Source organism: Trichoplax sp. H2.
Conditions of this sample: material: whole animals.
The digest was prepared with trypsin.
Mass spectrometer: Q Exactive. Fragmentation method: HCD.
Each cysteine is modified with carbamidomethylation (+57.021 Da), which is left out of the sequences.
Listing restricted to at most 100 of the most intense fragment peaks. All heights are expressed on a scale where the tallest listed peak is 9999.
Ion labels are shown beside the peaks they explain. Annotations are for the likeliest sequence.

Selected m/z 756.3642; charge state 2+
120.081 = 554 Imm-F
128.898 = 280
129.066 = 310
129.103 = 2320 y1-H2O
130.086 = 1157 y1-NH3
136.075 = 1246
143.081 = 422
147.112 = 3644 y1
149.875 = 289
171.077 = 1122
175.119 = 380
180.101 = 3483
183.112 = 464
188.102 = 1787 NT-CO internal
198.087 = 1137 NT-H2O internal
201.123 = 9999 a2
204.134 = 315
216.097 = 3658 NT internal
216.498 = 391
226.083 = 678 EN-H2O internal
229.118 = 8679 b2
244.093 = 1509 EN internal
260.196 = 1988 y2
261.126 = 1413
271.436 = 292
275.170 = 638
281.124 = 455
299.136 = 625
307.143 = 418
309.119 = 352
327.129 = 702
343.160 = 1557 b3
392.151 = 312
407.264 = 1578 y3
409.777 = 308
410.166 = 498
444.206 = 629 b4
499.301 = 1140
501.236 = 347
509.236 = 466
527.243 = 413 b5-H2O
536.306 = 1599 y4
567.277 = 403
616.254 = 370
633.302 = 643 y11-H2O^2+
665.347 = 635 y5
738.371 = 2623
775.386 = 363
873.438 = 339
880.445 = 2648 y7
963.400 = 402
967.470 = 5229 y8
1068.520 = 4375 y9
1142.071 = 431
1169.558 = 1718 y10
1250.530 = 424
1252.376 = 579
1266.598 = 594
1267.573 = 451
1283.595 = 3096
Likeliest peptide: VENTTSSQEEFLK [75%] or other [25%]
Observed mass: 1510.714 Da